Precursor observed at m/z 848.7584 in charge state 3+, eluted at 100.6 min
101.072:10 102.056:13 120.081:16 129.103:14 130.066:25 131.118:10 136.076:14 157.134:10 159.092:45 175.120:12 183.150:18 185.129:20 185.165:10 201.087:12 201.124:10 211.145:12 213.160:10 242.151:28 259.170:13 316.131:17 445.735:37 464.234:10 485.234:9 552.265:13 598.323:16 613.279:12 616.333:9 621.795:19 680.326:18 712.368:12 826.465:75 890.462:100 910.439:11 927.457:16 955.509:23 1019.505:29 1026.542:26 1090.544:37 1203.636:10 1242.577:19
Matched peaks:
| m/z | ion |
|---|---|
| 175.120 | y1 +R |
| 552.265 | y4 +M[+15.9949]VM |
| 680.326 | y5 +Q |
| 890.462 | y7 +PI |
| 445.735 | y7^2+ |
| 1019.505 | y8 +E |
| 1090.544 | y9 +A |
| 1203.636 | y10 +L |
| 242.151 | b2 +LQ |
| 485.234 | b4 +QD |
| 598.323 | b5 +L |
| 712.368 | b6 +N |
| 927.457 | b8 +NT |
| 1242.577 | b10 +WE |
| 826.465 | y7-CH4SO |
| 955.509 | y8-CH4SO |
| 1026.542 | y9-CH4SO |
| 910.439 | b8-NH3 |
| 157.134 | LA-CO internal |
| 183.150 | PI-CO internal |
| 185.129 | LA internal |
| 185.165 | VL-CO internal |
| 201.087 | AE internal |
| 211.145 | PI internal |
| 213.160 | VL internal |
| 316.131 | WE internal |
| 101.072 | imm. Q |
| 102.056 | imm. E |
| 159.092 | imm. W |
Candidates, best first: {"LQQDLNNTWEVLAEPIQM[+15.9949]VMR": "50%", "LQQDLNNTWEVLAEPIQMVM[+15.9949]R": "45%"}
Protein: Adenylosuccinate lyase (AXG93_2752s1670, A0A176VV32)
Residues: 469-489
Species: Marchantia polymorpha

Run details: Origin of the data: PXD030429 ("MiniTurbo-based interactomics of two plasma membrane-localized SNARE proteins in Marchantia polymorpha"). Species sampled: Marchantia polymorpha. The proteins had been digested by trypsin. Spectra were recorded on Q Exactive using HCD fragmentation.